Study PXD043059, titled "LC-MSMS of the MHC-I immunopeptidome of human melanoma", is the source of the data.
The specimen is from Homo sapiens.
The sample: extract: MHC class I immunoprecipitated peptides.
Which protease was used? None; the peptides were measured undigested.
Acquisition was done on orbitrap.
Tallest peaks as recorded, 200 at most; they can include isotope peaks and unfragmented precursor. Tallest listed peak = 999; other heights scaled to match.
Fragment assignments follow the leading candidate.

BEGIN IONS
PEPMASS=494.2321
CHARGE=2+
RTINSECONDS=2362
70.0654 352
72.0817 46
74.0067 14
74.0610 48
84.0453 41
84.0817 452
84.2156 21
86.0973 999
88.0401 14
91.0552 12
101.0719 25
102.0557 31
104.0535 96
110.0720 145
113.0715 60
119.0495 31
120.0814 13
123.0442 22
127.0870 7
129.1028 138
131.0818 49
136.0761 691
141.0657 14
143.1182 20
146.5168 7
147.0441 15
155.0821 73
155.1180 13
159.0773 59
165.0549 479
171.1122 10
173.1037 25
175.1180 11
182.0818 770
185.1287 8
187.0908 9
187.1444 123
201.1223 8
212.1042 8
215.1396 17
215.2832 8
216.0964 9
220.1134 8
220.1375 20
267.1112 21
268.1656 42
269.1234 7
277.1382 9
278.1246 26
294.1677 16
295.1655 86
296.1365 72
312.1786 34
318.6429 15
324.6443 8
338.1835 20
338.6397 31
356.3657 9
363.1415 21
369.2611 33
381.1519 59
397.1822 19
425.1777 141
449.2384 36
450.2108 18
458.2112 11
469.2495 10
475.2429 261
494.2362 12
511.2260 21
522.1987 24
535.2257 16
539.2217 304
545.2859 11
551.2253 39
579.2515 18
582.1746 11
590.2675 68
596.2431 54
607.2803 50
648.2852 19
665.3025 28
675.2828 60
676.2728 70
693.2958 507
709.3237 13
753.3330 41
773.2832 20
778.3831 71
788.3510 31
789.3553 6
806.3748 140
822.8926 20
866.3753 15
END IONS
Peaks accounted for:
ion	m/z
y1	182.0818
y2	295.1655
y4	449.2384
b2	159.0773
b3	296.1365
b4	425.1777
b5	539.2217
b6++	318.6429
b7	693.2958
b8	806.3748
b2-H2O	141.0657
b3-H2O	278.1246
b5-NH3	522.1987
b7-H2O	675.2828
b7-NH3	676.2728
b7-NH3++	338.6397
a2	131.0818
a4	397.1822
a5	511.2260
a7	665.3025
a8	778.3831
int PG-CO	127.0870
int GL-CO	143.1182
int PG	155.0821
int GL	171.1122
int NP	212.1042
int HE	267.1112
int PGL	268.1656
int NPG	269.1234
int HEN-H2O	363.1415
int HEN	381.1519
immonium P	70.0654
immonium T	74.0610
immonium E-H2O	84.0453
immonium L/I	86.0973
immonium E	102.0557
immonium H	110.0720
immonium Y	136.0761
Top hit: GTHENPGLY, probability 99%
Error: +3.9 ppm | Intensity explained: 66% | Backbone bonds with an ion: 7 of 8 | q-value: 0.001 | Source protein: Kinesin-like protein KIF24 (KIF24, Q5T7B8) | Organism: Homo sapiens | Order not fixed by the main ion series: G1-T2